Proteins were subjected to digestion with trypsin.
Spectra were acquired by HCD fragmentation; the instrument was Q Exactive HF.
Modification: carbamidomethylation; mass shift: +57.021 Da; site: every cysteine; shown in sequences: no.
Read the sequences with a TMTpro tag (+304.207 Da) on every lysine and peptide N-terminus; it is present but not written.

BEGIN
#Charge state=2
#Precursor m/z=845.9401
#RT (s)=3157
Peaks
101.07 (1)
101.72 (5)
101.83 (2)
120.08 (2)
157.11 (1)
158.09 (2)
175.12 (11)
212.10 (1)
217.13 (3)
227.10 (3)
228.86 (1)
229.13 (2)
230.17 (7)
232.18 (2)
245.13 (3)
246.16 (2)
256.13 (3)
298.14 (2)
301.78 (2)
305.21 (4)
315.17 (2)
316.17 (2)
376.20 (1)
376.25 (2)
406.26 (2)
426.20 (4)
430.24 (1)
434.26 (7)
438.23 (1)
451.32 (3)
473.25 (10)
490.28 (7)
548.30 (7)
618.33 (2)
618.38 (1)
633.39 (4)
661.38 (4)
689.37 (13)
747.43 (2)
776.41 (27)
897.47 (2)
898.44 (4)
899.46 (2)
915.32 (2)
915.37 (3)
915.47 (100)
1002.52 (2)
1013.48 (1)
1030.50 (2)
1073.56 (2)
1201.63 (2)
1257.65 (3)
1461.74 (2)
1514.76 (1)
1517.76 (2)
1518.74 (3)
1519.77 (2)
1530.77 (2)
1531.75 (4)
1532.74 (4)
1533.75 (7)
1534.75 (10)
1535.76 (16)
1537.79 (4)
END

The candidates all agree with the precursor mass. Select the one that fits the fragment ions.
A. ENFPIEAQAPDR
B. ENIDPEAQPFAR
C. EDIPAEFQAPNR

Final answer: B, ENIDPEAQPFAR.

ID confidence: almost certain, 99%
Annotation:
m/z 101.07: imm. Q
m/z 120.08: imm. F
m/z 157.11: y1-H2O+
m/z 158.09: y1-NH3+
m/z 175.12: y1+
m/z 217.13: PF-CO internal
m/z 227.10: PE internal
m/z 229.13: y2-NH3+
m/z 245.13: PF internal
m/z 246.16: y2+
m/z 298.14: PEA internal
m/z 305.21: intact tag
m/z 316.17: PFA internal
m/z 376.20: y3-NH3+
m/z 406.26: a1+
m/z 426.20: PEAQ internal
m/z 434.26: b1+
m/z 473.25: y4-NH3+
m/z 490.28: y4+
m/z 548.30: b2+
m/z 618.33: y5+
m/z 633.39: a3+
m/z 661.38: b3+
m/z 689.37: y6+
m/z 776.41: b4+
m/z 898.44: y8-NH3+
m/z 915.47: y8+
m/z 1030.50: y9+